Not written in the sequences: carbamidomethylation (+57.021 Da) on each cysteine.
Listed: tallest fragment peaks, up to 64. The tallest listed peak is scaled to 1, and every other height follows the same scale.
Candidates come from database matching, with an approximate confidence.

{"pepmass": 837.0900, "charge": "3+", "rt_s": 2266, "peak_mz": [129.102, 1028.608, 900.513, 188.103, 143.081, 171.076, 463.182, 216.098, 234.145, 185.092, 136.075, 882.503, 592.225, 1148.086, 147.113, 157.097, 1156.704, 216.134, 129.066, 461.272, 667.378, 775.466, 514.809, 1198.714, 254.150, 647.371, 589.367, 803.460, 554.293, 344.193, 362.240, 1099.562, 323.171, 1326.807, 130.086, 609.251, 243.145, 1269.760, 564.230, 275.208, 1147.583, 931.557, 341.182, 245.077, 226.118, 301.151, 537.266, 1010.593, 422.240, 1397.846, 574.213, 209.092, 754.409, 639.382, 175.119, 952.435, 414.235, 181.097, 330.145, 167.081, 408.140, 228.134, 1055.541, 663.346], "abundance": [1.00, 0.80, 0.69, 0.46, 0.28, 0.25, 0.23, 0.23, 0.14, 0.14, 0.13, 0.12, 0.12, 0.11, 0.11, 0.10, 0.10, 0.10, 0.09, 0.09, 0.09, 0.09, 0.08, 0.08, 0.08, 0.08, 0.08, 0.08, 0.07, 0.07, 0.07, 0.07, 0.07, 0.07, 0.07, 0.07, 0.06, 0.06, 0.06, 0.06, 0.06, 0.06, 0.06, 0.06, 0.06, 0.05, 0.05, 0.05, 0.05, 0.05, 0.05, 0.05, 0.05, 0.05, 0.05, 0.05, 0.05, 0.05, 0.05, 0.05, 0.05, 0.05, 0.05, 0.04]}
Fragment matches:
ion	m/z
y1	147.113
y2	275.208
y3	362.240
y5	589.367
y19 2+	1055.541
y21 2+	1147.583
b2	216.098
y1-H2O	129.102
y1-NH3	130.086
a2	188.103
imm Y	136.075
y21 2+ M+1	1148.086
ID: NTPSYDEWSAGFKPGIAVNLSKK, high
Modifications: none
Elemental formula: C114H173N29O35
Calculated mass: 2508.2649 Da
Intensity explained: 30%
Cleavages seen: 6 of 22
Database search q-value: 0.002

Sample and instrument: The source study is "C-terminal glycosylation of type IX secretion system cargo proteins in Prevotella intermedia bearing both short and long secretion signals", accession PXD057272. This sample is of Prevotella intermedia ATCC 25611 = DSM 20706 origin. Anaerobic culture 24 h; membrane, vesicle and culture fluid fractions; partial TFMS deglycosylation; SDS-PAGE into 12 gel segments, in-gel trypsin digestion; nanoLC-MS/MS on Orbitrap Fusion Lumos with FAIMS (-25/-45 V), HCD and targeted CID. Sample conditions: strain: ATCC 25611; medium: brain-heart infusion and tryptic soy broth with hemin, vitamin K and cysteine; time: 24 h growth. Proteolytic enzyme: trypsin. Instrument of acquisition: Orbitrap Fusion Lumos.